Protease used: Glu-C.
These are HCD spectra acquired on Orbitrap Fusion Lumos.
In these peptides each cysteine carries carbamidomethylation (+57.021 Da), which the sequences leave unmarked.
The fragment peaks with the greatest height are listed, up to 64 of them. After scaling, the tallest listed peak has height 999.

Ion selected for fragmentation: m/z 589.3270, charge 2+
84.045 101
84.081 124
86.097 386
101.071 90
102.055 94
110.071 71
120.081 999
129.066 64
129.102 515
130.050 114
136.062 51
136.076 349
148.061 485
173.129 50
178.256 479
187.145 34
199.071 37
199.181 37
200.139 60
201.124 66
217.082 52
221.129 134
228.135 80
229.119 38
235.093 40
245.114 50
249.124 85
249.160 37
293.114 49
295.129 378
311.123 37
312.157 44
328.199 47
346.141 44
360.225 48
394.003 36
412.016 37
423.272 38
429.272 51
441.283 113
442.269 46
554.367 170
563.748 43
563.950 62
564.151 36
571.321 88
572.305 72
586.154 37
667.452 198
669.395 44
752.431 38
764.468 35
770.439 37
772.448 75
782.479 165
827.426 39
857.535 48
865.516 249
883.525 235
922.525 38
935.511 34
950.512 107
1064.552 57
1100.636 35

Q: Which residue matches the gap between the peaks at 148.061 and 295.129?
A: gap=147.068; residue=phenylalanine (F); residue mass=147.068

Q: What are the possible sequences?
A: GAAKLLLDTFE
ID confidence: 99%

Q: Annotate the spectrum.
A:
| m/z | ion |
|---|---|
| 84.045 | E-H2O immonium |
| 84.081 | K-NH3 immonium |
| 86.097 | L/I immonium |
| 101.071 | a2 |
| 102.055 | E immonium |
| 120.081 | F immonium |
| 129.066 | b2 |
| 130.050 | y1-H2O |
| 148.061 | y1 |
| 199.071 | int DT-H2O |
| 200.139 | int AK |
| 201.124 | int LD-CO |
| 217.082 | int DT |
| 221.129 | int TF-CO |
| 229.119 | int LD |
| 249.124 | int TF |
| 295.129 | y2 |
| 328.199 | b4 |
| 423.272 | b5-H2O |
| 441.283 | b5 |
| 442.269 | b9 2+ |
| 554.367 | b6 |
| 667.452 | b7 |
| 764.468 | b8-H2O |
| 782.479 | b8 |
| 865.516 | b9-H2O |
| 883.525 | b9 |

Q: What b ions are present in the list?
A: b2, b4, b5, b6, b7, b8 and b9.

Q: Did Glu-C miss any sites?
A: No missed sites.